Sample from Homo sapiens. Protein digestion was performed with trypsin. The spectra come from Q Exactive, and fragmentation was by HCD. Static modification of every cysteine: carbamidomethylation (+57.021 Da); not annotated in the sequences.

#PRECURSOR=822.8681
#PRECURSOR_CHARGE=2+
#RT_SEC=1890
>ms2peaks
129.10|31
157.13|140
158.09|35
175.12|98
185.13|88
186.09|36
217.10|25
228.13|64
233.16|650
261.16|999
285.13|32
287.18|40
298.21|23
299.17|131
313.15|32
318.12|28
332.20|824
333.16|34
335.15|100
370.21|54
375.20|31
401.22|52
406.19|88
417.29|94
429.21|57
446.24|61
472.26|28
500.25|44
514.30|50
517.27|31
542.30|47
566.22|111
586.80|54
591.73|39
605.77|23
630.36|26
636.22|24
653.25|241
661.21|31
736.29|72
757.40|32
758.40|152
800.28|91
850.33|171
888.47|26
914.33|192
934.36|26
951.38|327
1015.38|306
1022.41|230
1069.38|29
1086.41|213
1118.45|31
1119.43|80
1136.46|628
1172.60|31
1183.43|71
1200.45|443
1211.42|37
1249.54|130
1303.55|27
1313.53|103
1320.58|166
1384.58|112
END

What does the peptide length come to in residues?
14 residues long.

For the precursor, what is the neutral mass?
Computed: 1643.722 Da. Method: (m/z − 1.00728) × 2.

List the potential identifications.
- FLAINATNM(+15.99)SCACR (confidence 99%)

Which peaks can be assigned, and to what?
157.13 = int LA-CO, 158.09 = y1-NH3, 175.12 = y1, 185.13 = int LA, 186.09 = int NA, 228.13 = int IN, 233.16 = a2, 261.16 = b2, 298.21 = int LAI, 299.17 = int AIN, 318.12 = y2-NH3, 332.20 = b3, 335.15 = y2, 370.21 = int AINA, 406.19 = y3, 542.30 = b5-NH3, 566.22 = y4, 591.73 = y10-H2O++, 630.36 = b6, 636.22 = y5-NH3, 653.25 = y5, 736.29 = y6-CH4SO, 800.28 = y6, 850.33 = y7-CH4SO, 914.33 = y7, 951.38 = y8-CH4SO, 1015.38 = y8, 1022.41 = y9-CH4SO, 1069.38 = y9-NH3, 1086.41 = y9, 1136.46 = y10-CH4SO, 1183.43 = y10-NH3, 1200.45 = y10, 1249.54 = y11-CH4SO, 1313.53 = y11, 1320.58 = y12-CH4SO, 1384.58 = y12

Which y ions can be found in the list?
y1, y2, y3, y4, y5, y6, y7, y8, y9, y10, y11 and y12.

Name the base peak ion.
That's b2 at m/z 261.16, in other words the first 2 residues (FL), charge 1+.